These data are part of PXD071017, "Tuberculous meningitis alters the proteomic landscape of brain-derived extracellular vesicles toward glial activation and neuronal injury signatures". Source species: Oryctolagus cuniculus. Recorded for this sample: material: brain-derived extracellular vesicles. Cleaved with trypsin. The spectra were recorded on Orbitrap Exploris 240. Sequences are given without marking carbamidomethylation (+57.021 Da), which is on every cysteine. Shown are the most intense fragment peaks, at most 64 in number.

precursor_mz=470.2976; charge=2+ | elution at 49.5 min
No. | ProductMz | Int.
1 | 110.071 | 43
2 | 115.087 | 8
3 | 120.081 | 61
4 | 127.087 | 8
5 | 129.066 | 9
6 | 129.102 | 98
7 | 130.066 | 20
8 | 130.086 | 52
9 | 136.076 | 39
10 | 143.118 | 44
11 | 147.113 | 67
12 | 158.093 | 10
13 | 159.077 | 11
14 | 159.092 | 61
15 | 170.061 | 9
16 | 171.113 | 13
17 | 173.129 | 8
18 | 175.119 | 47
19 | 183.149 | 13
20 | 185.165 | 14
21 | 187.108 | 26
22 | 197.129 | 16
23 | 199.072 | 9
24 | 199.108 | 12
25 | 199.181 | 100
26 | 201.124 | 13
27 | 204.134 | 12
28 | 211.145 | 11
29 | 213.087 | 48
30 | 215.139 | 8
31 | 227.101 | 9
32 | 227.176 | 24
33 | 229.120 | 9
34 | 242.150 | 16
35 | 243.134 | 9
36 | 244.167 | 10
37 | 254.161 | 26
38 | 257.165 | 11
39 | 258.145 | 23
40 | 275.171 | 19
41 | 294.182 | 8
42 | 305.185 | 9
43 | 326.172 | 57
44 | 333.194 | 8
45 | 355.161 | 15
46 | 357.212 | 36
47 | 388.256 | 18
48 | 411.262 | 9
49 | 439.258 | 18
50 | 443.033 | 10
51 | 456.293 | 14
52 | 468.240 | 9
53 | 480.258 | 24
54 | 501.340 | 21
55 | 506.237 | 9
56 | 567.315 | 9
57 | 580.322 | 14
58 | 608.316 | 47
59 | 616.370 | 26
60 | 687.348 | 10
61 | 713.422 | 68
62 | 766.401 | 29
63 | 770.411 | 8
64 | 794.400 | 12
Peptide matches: {"ILPDILQK": "tentative, 50%", "LLPDLIQK": "tentative, 50%"}
Leucine and isoleucine cannot be told apart here.
Assignments for the leading candidate: y(1)-H2O (129.102); y(1)-NH3 (130.086); y(1) (147.113); a(2) (199.181); b(2) (227.176); y(2)-NH3 (258.145); y(2) (275.171); int(LPD) (326.172); y(6) 2+ (357.212); y(3) (388.256); a(4) (411.262); b(4) (439.258); y(4) (501.340); int(PDILQ) (567.315); y(5) (616.370); y(6) (713.422)